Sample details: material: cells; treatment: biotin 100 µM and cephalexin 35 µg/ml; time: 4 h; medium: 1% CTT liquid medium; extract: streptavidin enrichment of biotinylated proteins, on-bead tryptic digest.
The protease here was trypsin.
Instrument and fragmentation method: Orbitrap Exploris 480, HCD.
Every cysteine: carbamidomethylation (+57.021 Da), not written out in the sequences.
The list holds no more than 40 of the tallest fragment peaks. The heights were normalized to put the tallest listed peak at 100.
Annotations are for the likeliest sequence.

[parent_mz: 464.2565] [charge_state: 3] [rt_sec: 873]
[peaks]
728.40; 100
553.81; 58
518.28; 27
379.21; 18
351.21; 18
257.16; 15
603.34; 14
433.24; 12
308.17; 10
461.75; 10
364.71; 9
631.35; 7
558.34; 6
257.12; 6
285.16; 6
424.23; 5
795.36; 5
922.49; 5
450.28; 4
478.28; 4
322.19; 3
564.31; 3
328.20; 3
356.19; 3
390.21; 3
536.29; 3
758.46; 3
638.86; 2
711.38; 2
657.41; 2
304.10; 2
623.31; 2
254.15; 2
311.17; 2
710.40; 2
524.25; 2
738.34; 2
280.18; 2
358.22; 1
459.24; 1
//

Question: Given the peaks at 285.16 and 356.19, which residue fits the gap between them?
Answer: The match is alanine (A): gap 71.03, residue mass 71.04.

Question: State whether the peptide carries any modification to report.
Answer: No, none to report.

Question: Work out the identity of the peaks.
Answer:
390.21 → y4
631.35 → y7
728.40 → y8
364.71 → y8++
433.24 → y9++
922.49 → y10
461.75 → y10++
553.81 → y12++
603.34 → y13++
638.86 → y14++
285.16 → b4
356.19 → b5
710.40 → y8-H2O
711.38 → y8-NH3
424.23 → y9-H2O++
257.16 → a4
328.20 → a5
308.17 → internal LGH
379.21 → internal ALGH

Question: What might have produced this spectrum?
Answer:
#1 GGAVALGHPIGASGAR | 99%
Likely co-fragmented peptide: MGDVSDFR, 2+, precursor 463.71. Ions: b3 304.10, y2 322.19, y4 524.25, y5 623.31, y6 738.34, y7 795.36